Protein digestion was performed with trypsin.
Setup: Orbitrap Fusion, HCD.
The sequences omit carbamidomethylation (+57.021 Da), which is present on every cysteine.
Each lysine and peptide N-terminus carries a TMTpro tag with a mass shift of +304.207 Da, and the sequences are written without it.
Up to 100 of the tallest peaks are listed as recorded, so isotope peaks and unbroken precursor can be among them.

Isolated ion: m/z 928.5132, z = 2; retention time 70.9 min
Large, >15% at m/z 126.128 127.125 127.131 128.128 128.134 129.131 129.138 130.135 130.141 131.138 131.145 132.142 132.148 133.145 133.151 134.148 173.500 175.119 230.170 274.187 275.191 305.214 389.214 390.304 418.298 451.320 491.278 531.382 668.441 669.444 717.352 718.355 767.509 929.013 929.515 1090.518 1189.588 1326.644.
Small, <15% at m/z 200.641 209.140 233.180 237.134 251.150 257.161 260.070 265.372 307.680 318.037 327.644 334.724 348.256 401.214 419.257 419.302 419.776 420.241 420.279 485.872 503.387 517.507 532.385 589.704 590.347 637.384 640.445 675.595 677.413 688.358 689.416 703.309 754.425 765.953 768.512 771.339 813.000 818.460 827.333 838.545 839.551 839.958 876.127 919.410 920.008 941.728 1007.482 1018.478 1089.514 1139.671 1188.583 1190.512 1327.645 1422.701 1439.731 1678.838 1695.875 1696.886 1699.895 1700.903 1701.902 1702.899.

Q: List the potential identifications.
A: LLHVAVSDVNDDVR - confident, 99%

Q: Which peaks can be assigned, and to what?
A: 175.119 y_1, 274.187 y_2, 389.214 y_3, 717.352 y_6, 919.410 y_8, 1018.478 y_9, 1089.514 y_10, 1188.583 y_11, 418.298 b_1, 531.382 b_2, 668.441 b_3, 767.509 b_4, 838.545 b_5, 1139.671 b_8, 257.161 y_2-NH3, 390.304 a_1, 503.387 a_2, 640.445 a_3, 920.008 parent-NH3++, 209.140 int HV-CO, 237.134 int HV, 251.150 int LH, 305.214 tag ion, 126.128 reporter ion, 127.125 reporter ion, 127.131 reporter ion, 128.128 reporter ion, 128.134 reporter ion, 129.131 reporter ion, 129.138 reporter ion, 130.135 reporter ion, 130.141 reporter ion, 131.138 reporter ion, 131.145 reporter ion, 132.142 reporter ion, 132.148 reporter ion, 133.145 reporter ion, 133.151 reporter ion, 134.148 reporter ion, 275.191 y_2 M+1, 419.302 b_1 M+1, 532.385 b_2 M+1, 669.444 b_3 M+1, 718.355 y_6 M+1, 768.512 b_4 M+1, 839.551 b_5 M+1